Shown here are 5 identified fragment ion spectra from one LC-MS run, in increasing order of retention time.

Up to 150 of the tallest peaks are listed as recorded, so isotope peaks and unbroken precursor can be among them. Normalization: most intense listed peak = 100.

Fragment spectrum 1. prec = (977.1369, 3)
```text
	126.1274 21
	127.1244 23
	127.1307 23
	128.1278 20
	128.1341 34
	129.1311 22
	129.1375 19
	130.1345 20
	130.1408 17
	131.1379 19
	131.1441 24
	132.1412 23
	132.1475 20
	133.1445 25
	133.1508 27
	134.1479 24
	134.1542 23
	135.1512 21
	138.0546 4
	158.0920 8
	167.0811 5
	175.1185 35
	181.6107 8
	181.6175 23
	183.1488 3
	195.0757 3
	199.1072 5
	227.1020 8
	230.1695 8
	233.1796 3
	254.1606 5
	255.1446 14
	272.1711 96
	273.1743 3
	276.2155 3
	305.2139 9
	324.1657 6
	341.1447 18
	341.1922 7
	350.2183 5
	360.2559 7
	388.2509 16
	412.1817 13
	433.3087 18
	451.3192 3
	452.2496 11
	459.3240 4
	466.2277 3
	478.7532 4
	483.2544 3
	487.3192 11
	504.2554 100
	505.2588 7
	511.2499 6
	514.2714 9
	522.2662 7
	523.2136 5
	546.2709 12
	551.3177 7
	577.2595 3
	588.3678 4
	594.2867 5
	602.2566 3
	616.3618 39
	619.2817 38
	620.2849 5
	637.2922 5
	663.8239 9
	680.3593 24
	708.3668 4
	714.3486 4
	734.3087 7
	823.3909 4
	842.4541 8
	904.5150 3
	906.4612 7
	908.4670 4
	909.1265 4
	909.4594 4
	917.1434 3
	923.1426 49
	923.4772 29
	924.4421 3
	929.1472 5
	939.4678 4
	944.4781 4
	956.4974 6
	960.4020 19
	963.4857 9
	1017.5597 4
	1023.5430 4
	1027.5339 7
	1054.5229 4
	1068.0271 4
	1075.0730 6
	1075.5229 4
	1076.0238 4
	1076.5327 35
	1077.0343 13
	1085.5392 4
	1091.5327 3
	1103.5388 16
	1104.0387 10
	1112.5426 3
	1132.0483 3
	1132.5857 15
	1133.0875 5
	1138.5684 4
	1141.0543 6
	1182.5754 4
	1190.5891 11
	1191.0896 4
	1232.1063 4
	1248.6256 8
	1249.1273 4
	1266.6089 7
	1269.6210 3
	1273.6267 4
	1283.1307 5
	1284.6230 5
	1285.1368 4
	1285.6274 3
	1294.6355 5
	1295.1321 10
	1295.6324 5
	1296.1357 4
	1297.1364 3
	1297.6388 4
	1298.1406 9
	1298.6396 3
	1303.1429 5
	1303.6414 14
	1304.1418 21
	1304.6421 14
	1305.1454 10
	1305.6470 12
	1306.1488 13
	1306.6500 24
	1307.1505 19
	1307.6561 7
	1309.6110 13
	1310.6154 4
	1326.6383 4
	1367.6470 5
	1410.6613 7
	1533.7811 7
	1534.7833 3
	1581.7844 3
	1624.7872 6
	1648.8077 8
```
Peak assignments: 175.1185 is y1 | 272.1711 is y2 | 452.2496 is b1 | 551.3177 is b2 | 680.3593 is b3 | 906.4612 is b5 | 1091.5327 is b7 | 158.0920 is y1-NH3 | 254.1606 is y2-H2O | 255.1446 is y2-NH3 | 341.1922 is y3-H3PO4 | 504.2554 is y4-H3PO4 | 619.2817 is y5-H3PO4 | 734.3087 is y6-H3PO4 | 960.4020 is y8-H3PO4 | 1326.6383 is y11-H3PO4 | 663.8239 is y11-H3PO4^2 | 714.3486 is y12-H3PO4^2 | 963.4857 is y17-H3PO4^2 | 1076.5327 is y19-H3PO4^2 | 1141.0543 is y20-H3PO4^2 | 487.3192 is b2-CH4SO | 616.3618 is b3-CH4SO | 842.4541 is b5-CH4SO | 956.4974 is b6-CH4SO | 1027.5339 is b7-CH4SO | 944.4781 is prec-H3PO4^3 | 199.1072 is int(TP) | 227.1020 is int(EP) | 341.1447 is int(PEN) | 412.1817 is int(PENA) | 511.2499 is int(PENAV) | 708.3668 is int(PLRPED) | 305.2139 is intact tag | 126.1274 is tag reporter | 127.1244 is tag reporter | 127.1307 is tag reporter | 128.1278 is tag reporter | 128.1341 is tag reporter | 129.1311 is tag reporter | 129.1375 is tag reporter | 130.1345 is tag reporter | 130.1408 is tag reporter | 131.1379 is tag reporter | 131.1441 is tag reporter | 132.1412 is tag reporter | 132.1475 is tag reporter | 133.1445 is tag reporter | 133.1508 is tag reporter | 134.1479 is tag reporter | 134.1542 is tag reporter | 135.1512 is tag reporter | 273.1743 is y2+i | 505.2588 is y4-H3PO4+i | 620.2849 is y5-H3PO4+i | 1077.0343 is y19-H3PO4^2+i
First choice: [+304.2071]-M[+15.9949]VEPENAVTITPLRPEDDYS[+79.9663]PR
P(correct): 99%
Other candidates: none
Molecular formula: C117[13C]7H199N30[15N]2O45PS; Intensity explained: 60%; Bond coverage: 7 of 21; From protein: Protein scribble homolog (SCRIB, Q14160); Neutral mass: 2928.389 Da; Residues the ladder does not order: P4-E5, N6-A7, V8-S20

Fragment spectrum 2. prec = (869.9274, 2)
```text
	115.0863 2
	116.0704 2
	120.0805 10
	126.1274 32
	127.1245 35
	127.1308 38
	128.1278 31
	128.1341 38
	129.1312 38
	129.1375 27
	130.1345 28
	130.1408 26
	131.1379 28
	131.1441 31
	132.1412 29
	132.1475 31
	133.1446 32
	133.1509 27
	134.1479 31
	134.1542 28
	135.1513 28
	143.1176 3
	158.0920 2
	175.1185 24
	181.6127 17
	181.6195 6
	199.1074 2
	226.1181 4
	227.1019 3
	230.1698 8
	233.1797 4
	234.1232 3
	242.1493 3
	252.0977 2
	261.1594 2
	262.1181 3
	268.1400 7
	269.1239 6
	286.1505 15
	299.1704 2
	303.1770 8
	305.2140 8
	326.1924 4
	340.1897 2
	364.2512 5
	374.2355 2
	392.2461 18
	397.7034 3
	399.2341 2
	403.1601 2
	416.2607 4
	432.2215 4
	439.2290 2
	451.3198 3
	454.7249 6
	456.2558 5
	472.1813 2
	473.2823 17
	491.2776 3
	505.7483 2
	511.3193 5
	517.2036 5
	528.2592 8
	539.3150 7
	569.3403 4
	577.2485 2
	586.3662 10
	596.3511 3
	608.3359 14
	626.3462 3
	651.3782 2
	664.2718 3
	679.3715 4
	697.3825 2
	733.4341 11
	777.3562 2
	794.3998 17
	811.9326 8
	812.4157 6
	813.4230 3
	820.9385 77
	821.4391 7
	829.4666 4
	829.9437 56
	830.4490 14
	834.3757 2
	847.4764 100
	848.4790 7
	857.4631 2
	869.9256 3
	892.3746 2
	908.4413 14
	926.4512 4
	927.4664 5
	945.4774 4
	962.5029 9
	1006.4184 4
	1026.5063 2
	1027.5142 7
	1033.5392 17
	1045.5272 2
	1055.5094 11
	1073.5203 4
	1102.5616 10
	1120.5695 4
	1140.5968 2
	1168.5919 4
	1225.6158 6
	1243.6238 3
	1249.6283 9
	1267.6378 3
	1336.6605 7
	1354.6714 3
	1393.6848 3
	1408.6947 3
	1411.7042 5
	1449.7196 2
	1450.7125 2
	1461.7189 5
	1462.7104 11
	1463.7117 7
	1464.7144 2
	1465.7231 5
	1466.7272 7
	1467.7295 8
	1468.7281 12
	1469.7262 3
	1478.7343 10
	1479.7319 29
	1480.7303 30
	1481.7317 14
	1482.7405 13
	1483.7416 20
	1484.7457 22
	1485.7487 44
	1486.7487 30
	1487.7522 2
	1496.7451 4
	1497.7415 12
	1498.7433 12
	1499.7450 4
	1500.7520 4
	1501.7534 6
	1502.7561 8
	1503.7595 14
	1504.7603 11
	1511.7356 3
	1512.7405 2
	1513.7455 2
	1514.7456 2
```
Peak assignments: 175.1185 is y1 | 303.1770 is y2 | 416.2607 is y3 | 473.2823 is y4 | 586.3662 is y5 | 733.4341 is y6 | 847.4764 is y7 | 962.5029 is y8 | 1033.5392 is y9 | 392.2461 is b1 | 539.3150 is b2 | 777.3562 is b4 | 892.3746 is b5 | 1006.4184 is b6 | 158.0920 is y1-NH3 | 286.1505 is y2-NH3 | 399.2341 is y3-NH3 | 456.2558 is y4-NH3 | 569.3403 is y5-NH3 | 945.4774 is y8-NH3 | 1102.5616 is y10-H3PO4 | 1249.6283 is y11-H3PO4 | 608.3359 is b3-H3PO4 | 679.3715 is b4-H3PO4 | 794.3998 is b5-H3PO4 | 908.4413 is b6-H3PO4 | 1055.5094 is b7-H3PO4 | 1168.5919 is b8-H3PO4 | 1225.6158 is b9-H3PO4 | 364.2512 is a1 | 511.3193 is a2 | 820.9385 is prec-H3PO4^2 | 869.9256 is prec^2 | 234.1232 is int(NF-CO) | 242.1493 is int(IQ) | 261.1594 is int(FI) | 262.1181 is int(NF) | 299.1704 is int(GIQ) | 432.2215 is int(NFIG) | 120.0805 is F immonium | 305.2140 is intact tag | 126.1274 is tag reporter | 127.1245 is tag reporter | 127.1308 is tag reporter | 128.1278 is tag reporter | 128.1341 is tag reporter | 129.1312 is tag reporter | 129.1375 is tag reporter | 130.1345 is tag reporter | 130.1408 is tag reporter | 131.1379 is tag reporter | 131.1441 is tag reporter | 132.1412 is tag reporter | 132.1475 is tag reporter | 133.1446 is tag reporter | 133.1509 is tag reporter | 134.1479 is tag reporter | 134.1542 is tag reporter | 135.1513 is tag reporter | 821.4391 is prec-H3PO4^2+i | 848.4790 is y7+i
First choice: [+304.2071]-SFS[+79.9663]ADNFIGIQR
P(correct): 98%
Other candidates: none
Molecular formula: C68[13C]7H117N18[15N]2O25P; Intensity explained: 62%; Bond coverage: 11 of 11; From protein: Cyclin-Y-like protein 1 (CCNYL1, Q8N7R7); Neutral mass: 1737.840 Da; Residues the ladder does not order: none

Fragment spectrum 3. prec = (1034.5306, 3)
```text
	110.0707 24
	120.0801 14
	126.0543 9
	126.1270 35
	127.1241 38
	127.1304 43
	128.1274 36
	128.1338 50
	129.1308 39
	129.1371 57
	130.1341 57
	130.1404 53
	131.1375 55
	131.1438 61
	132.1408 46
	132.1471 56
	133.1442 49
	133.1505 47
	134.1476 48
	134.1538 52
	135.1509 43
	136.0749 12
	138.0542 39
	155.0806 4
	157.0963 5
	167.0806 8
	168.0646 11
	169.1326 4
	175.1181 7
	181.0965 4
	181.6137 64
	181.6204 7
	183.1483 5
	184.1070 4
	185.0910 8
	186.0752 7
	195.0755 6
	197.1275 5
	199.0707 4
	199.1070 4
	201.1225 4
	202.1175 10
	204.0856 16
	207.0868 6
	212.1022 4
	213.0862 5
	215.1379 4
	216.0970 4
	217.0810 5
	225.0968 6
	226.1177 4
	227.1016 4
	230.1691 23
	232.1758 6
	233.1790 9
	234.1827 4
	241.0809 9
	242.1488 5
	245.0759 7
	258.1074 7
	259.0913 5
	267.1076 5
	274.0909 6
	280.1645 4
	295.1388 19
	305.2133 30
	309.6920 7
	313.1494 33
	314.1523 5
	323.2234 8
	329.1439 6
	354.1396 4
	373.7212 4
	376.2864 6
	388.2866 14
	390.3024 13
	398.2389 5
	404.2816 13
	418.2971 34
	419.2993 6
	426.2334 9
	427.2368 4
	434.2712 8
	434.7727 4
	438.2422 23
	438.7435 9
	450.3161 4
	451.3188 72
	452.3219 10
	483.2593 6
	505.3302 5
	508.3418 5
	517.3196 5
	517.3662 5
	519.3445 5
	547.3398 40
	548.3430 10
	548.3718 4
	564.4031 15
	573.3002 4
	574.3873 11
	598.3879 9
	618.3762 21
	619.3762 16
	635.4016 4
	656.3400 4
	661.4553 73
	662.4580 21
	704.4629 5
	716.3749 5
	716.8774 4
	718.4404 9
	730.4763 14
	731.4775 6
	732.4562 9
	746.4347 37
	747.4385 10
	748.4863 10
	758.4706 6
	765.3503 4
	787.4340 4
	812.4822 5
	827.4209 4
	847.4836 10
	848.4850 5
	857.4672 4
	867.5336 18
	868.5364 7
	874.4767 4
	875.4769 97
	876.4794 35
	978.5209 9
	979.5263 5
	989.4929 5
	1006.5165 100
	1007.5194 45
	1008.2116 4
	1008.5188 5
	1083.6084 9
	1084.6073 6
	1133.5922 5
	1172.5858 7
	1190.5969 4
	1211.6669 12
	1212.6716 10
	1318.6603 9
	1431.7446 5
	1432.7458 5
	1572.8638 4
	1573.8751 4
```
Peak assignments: 451.3188 is y1 | 564.4031 is y2 | 661.4553 is y3 | 483.2593 is y5^2 | 418.2971 is b1 | 547.3398 is b2 | 618.3762 is b3 | 746.4347 is b4 | 875.4769 is b5 | 1006.5165 is b6 | 1190.5969 is b8 | 1318.6603 is b9 | 1431.7446 is b10 | 730.4763 is y4-H3PO4 | 867.5336 is y5-H3PO4 | 434.2712 is y5-H3PO4^2 | 1083.6084 is y7-H3PO4 | 1211.6669 is y9-H3PO4 | 1572.8638 is y12-H3PO4 | 857.4672 is b5-H2O | 989.4929 is b6-NH3 | 1172.5858 is b8-H2O | 390.3024 is a1 | 519.3445 is a2 | 718.4404 is a4 | 847.4836 is a5 | 978.5209 is a6 | 157.0963 is int(PS-CO) | 167.0806 is int(PS-H2O) | 185.0910 is int(PS) | 197.1275 is int(TL-H2O) | 199.0707 is int(SE-H2O) | 215.1379 is int(TL) | 216.0970 is int(SQ) | 217.0810 is int(SE) | 242.1488 is int(QL) | 258.1074 is int(QE) | 267.1076 is int(EH) | 295.1388 is int(PSQ-H2O) | 313.1494 is int(PSQ) | 329.1439 is int(EAQ) | 354.1396 is int(SEH) | 426.2334 is int(PSQL) | 573.3002 is int(PSQLF) | 110.0707 is H immonium | 120.0801 is F immonium | 305.2133 is intact tag | 126.1270 is tag reporter | 127.1241 is tag reporter | 127.1304 is tag reporter | 128.1274 is tag reporter | 128.1338 is tag reporter | 129.1308 is tag reporter | 129.1371 is tag reporter | 130.1341 is tag reporter | 130.1404 is tag reporter | 131.1375 is tag reporter | 131.1438 is tag reporter | 132.1408 is tag reporter | 132.1471 is tag reporter | 133.1442 is tag reporter | 133.1505 is tag reporter | 134.1476 is tag reporter | 134.1538 is tag reporter | 135.1509 is tag reporter | 314.1523 is int(PSQ)+i | 419.2993 is b1+i | 427.2368 is int(PSQL)+i | 434.7727 is y5-H3PO4^2+i | 452.3219 is y1+i | 548.3430 is b2+i | 619.3762 is b3+i | 662.4580 is y3+i | 731.4775 is y4-H3PO4+i | 747.4385 is b4+i | 848.4850 is a5+i | 868.5364 is y5-H3PO4+i | 876.4794 is b5+i | 979.5263 is a6+i | 1007.5194 is b6+i | 1008.5188 is b6+2i | 1084.6073 is y7-H3PO4+i | 1212.6716 is y9-H3PO4+i | 1432.7458 is b10+i | 1573.8751 is y12-H3PO4+i
First choice: [+304.2071]-LEAQEMPSQLFTLGASEHS[+79.9663]PLK[+304.2071]
P(correct): 99%
Other candidates: none
Molecular formula: C122[13C]14H220N29[15N]4O44PS; Intensity explained: 78%; Bond coverage: 13 of 21; From protein: Nectin-2 (NECTIN2, Q92692); Neutral mass: 3100.570 Da; Residues the ladder does not order: P7-S8, F11-E17, H18-S19

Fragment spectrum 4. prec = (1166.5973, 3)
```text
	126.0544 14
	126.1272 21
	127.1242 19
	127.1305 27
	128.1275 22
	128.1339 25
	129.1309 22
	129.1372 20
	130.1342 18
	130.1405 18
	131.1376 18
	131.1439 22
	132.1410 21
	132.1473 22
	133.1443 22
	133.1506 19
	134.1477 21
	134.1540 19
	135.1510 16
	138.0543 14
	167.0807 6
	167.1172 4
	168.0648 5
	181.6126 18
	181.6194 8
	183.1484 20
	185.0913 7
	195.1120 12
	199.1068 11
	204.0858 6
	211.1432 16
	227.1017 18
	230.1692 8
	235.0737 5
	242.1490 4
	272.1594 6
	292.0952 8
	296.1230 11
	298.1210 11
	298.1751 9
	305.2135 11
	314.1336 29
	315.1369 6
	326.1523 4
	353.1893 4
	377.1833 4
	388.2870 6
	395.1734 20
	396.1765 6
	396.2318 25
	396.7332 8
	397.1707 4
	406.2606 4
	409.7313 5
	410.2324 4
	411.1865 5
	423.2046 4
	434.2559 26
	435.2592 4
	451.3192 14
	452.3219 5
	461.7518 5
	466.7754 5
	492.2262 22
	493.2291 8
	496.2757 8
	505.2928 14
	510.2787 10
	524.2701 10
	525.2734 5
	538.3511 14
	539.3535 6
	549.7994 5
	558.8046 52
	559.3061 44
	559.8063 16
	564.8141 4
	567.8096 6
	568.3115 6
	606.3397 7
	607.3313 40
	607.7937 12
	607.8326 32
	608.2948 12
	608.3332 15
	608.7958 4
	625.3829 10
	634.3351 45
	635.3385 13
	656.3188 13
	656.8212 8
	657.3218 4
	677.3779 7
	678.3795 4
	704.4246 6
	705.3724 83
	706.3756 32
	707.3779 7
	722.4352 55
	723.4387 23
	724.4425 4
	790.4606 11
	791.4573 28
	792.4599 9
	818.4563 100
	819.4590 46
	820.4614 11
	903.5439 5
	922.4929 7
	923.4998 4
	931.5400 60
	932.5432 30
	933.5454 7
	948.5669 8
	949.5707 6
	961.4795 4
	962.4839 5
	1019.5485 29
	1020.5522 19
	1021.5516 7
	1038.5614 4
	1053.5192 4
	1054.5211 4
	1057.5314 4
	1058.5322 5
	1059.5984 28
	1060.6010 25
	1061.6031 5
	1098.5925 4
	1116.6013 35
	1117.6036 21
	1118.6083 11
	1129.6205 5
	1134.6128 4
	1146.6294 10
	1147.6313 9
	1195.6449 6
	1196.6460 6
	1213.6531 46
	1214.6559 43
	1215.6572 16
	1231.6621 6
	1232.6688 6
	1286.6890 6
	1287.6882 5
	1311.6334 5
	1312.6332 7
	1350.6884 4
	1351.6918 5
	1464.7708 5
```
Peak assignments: 451.3192 is y1 | 538.3511 is y2 | 625.3829 is y3 | 722.4352 is y4 | 607.7937 is y8^2 | 1311.6334 is y9 | 656.3188 is y9^2 | 434.2559 is b1 | 505.2928 is b2 | 634.3351 is b3 | 705.3724 is b4 | 818.4563 is b5 | 931.5400 is b6 | 1059.5984 is b7 | 1146.6294 is b8 | 1350.6884 is b10 | 704.4246 is y4-H2O | 791.4573 is y5-H3PO4 | 396.2318 is y5-H3PO4^2 | 922.4929 is y6-H3PO4 | 461.7518 is y6-H3PO4^2 | 1019.5485 is y7-H3PO4 | 510.2787 is y7-H3PO4^2 | 1116.6013 is y8-H3PO4 | 558.8046 is y8-H3PO4^2 | 1213.6531 is y9-H3PO4 | 607.3313 is y9-H3PO4^2 | 1286.6890 is b10-CH4SO | 406.2606 is a1 | 606.3397 is a3 | 677.3779 is a4 | 790.4606 is a5 | 903.5439 is a6 | 167.0807 is int(SP-H2O) | 167.1172 is int(PP-CO) | 183.1484 is int(PI-CO) | 185.0913 is int(SP) | 195.1120 is int(PP) | 199.1068 is int(TP) | 211.1432 is int(PI) | 227.1017 is int(PE) | 235.0737 is int(SM[+15.9949]) | 242.1490 is int(LQ) | 272.1594 is int(GLT) | 292.0952 is int(SM[+15.9949]G) | 296.1230 is int(PES-H2O) | 298.1751 is int(SPI) | 314.1336 is int(PES) | 326.1523 is int(PPM) | 411.1865 is int(PESP) | 423.2046 is int(PPPM) | 524.2701 is int(PESPI) | 305.2135 is intact tag | 126.1272 is tag reporter | 127.1242 is tag reporter | 127.1305 is tag reporter | 128.1275 is tag reporter | 128.1339 is tag reporter | 129.1309 is tag reporter | 129.1372 is tag reporter | 130.1342 is tag reporter | 130.1405 is tag reporter | 131.1376 is tag reporter | 131.1439 is tag reporter | 132.1410 is tag reporter | 132.1473 is tag reporter | 133.1443 is tag reporter | 133.1506 is tag reporter | 134.1477 is tag reporter | 134.1540 is tag reporter | 135.1510 is tag reporter | 315.1369 is int(PES)+i | 396.7332 is y5-H3PO4^2+i | 435.2592 is b1+i | 452.3219 is y1+i | 525.2734 is int(PESPI)+i | 539.3535 is y2+i | 559.3061 is y8-H3PO4^2+i | 559.8063 is y8-H3PO4^2+2i | 607.8326 is y9-H3PO4^2+i | 608.2948 is y8^2+i | 608.3332 is y9-H3PO4^2+2i | 608.7958 is y8^2+2i | 635.3385 is b3+i | 656.8212 is y9^2+i | 657.3218 is y9^2+2i | 678.3795 is a4+i | 706.3756 is b4+i | 707.3779 is b4+2i | 723.4387 is y4+i | 724.4425 is y4+2i | 792.4599 is y5-H3PO4+i | 819.4590 is b5+i | 820.4614 is b5+2i | 923.4998 is y6-H3PO4+i | 932.5432 is b6+i | 933.5454 is b6+2i | 1020.5522 is y7-H3PO4+i | 1021.5516 is y7-H3PO4+2i | 1060.6010 is b7+i | 1061.6031 is b7+2i | 1117.6036 is y8-H3PO4+i | 1118.6083 is y8-H3PO4+2i | 1147.6313 is b8+i | 1214.6559 is y9-H3PO4+i | 1215.6572 is y9-H3PO4+2i | 1287.6882 is b10-CH4SO+i | 1312.6332 is y9+i | 1351.6918 is b10+i
First choice: [+304.2071]-EAEALLQSM[+15.9949]GLTPESPIVPPPMS[+79.9663]PSSK[+304.2071]
P(correct): 99%
Other candidates: none
Molecular formula: C138[13C]14H252N31[15N]4O51PS2; Intensity explained: 87%; Bond coverage: 15 of 26; From protein: Isoform 2B of Cytoplasmic dynein 1 intermediate chain 2 (DYNC1I2, Q13409-2); Neutral mass: 3496.770 Da; Residues the ladder does not order: M9-G10, L11-V18, P20-S23

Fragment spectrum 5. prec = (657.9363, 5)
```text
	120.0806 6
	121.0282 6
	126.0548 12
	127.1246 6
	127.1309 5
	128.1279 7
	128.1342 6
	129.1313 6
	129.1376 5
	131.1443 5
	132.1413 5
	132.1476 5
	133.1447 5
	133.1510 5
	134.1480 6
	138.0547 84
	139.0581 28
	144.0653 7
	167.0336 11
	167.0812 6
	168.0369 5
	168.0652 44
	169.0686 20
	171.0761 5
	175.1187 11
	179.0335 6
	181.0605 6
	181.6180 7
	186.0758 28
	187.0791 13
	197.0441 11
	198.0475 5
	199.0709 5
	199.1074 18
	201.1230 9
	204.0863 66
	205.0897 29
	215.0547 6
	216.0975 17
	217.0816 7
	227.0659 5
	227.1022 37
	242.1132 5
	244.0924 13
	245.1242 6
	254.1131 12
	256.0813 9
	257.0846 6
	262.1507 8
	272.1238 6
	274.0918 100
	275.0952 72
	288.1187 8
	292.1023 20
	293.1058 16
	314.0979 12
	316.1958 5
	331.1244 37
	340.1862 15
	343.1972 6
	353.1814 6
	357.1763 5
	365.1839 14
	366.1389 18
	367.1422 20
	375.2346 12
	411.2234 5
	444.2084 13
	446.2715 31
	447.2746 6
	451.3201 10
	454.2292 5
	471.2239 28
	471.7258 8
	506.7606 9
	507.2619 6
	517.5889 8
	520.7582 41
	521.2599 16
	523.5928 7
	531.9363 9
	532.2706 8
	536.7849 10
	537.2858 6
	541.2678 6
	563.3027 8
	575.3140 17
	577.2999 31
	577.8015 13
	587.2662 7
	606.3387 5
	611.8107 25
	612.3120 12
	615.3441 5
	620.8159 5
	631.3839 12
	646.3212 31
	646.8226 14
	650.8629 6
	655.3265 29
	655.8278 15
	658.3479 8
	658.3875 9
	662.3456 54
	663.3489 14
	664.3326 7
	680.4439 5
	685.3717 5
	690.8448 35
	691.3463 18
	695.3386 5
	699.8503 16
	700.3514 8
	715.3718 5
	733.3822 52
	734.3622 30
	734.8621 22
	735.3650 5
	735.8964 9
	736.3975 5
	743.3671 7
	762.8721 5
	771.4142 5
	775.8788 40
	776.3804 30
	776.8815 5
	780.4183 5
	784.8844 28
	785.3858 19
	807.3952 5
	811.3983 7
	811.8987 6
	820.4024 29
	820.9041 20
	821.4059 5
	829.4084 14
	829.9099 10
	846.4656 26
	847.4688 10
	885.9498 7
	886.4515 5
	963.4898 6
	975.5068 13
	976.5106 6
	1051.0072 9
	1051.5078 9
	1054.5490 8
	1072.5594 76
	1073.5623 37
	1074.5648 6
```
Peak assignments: 175.1187 is y1 | 262.1507 is y2 | 375.2346 is y3 | 446.2715 is y4 | 575.3140 is y5 | 662.3456 is y6 | 733.3822 is y7 | 846.4656 is y8 | 975.5068 is y9 | 1072.5594 is y10 | 536.7849 is y10^2 | 365.1839 is b3^2 | 471.2239 is b5^2 | 520.7582 is b6^2 | 577.2999 is b7^2 | 620.8159 is b8^2 | 664.3326 is b9^2 | 699.8503 is b10^2 | 743.3671 is b11^2 | 829.4084 is b13^2 | 885.9498 is b14^2 | 1051.0072 is b17^2 | 245.1242 is y2-NH3 | 715.3718 is y7-H2O | 1054.5490 is y10-H2O | 631.3839 is b3-H3PO4 | 316.1958 is b3-H3PO4^2 | 611.8107 is b8-H2O^2 | 615.3441 is b9-H3PO4^2 | 655.3265 is b9-H2O^2 | 650.8629 is b10-H3PO4^2 | 690.8448 is b10-H2O^2 | 734.3622 is b11-H2O^2 | 784.8844 is b12-H2O^2 | 780.4183 is b13-H3PO4^2 | 820.4024 is b13-H2O^2 | 199.0709 is int(SE-H2O) | 199.1074 is int(PE-CO) | 201.1230 is int(IS) | 216.0975 is int(SQ) | 217.0816 is int(SE) | 227.1022 is int(PE) | 244.0924 is int(QD) | 288.1187 is int(ASE) | 331.1244 is int(SQD) | 340.1862 is int(IPE) | 357.1763 is int(QDI) | 411.2234 is int(PEIA) | 444.2084 is int(LSQD) | 454.2292 is int(QDIP) | 127.1246 is tag reporter | 127.1309 is tag reporter | 128.1279 is tag reporter | 128.1342 is tag reporter | 129.1313 is tag reporter | 129.1376 is tag reporter | 131.1443 is tag reporter | 132.1413 is tag reporter | 132.1476 is tag reporter | 133.1447 is tag reporter | 133.1510 is tag reporter | 134.1480 is tag reporter | 447.2746 is y4+i | 471.7258 is b5^2+i | 521.2599 is b6^2+i | 537.2858 is y10^2+i | 577.8015 is b7^2+i | 612.3120 is b8-H2O^2+i | 655.8278 is b9-H2O^2+i | 663.3489 is y6+i | 691.3463 is b10-H2O^2+i | 700.3514 is b10^2+i | 734.8621 is b11-H2O^2+i | 735.3650 is b11-H2O^2+2i | 785.3858 is b12-H2O^2+i | 820.9041 is b13-H2O^2+i | 821.4059 is b13-H2O^2+2i | 829.9099 is b13^2+i | 847.4688 is y8+i | 886.4515 is b14^2+i | 976.5106 is y9+i | 1051.5078 is b17^2+i | 1073.5623 is y10+i | 1074.5648 is y10+2i
First choice: [+304.2071]-TRS[+79.9663]PDVISSASTALSQDIPEIASEALSR
P(correct): 85%
Other candidates: [+304.2071]-T[+79.9663]RSPDVISSASTALSQDIPEIASEALSR (prob. 15%)
Molecular formula: C129[13C]7H231N36[15N]2O53P; Intensity explained: 55%; Bond coverage: 21 of 27; From protein: Enhancer of mRNA-decapping protein 4 (EDC4, Q6P2E9); Neutral mass: 3284.645 Da; Residues the ladder does not order: T1-S3, P4-D5, T12-A13, S15-D17

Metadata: Source species: Homo sapiens. Peptides were produced with trypsin as the protease. These are HCD spectra acquired on Orbitrap Eclipse.